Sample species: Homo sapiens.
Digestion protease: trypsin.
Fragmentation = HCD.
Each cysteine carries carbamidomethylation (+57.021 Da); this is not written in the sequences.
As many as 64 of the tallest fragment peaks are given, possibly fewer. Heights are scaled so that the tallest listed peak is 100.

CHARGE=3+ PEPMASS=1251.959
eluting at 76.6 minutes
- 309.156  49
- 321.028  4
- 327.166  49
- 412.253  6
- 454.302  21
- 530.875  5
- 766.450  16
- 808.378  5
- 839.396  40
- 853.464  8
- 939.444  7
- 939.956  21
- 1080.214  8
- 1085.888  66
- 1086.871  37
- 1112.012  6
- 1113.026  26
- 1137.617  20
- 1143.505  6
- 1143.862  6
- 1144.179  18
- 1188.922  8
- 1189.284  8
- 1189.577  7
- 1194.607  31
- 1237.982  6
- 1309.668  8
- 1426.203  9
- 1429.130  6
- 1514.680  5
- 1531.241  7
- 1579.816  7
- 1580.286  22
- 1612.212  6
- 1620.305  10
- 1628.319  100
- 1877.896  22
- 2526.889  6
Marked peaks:
| m/z | ion |
|---|---|
| 309.156 | internal PTQ-H2O |
| 327.166 | internal PTQ |
| 454.302 | y(4) |
| 766.450 | y(7) |
| 853.464 | y(8) |
| 1137.617 | y(11) |
| 1194.607 | y(36)(3+) |
| 1309.668 | y(13) |
| 1426.203 | y(29)(2+) |
| 1531.241 | y(31)(2+) |
| 1579.816 | y(32)(2+) |
| 1628.319 | y(33)(2+) |
Leading candidate: [Carbamyl]-QPTQPPPLPAAEAEKPESSVSSATGDGNLSPSQPPLK via the M+1 peak
Probability: 0.90
PTMs: carbamylation on the N-terminus
Theoretical neutral mass: 3751.8541 Da
Matched intensity: 47%
Backbone bonds with an ion: 10 of 36
Residues the ladder does not order: P2-Q4, P7-L8, P9-T24, G25-D26, G27-L29, P31-Q33, P34-K37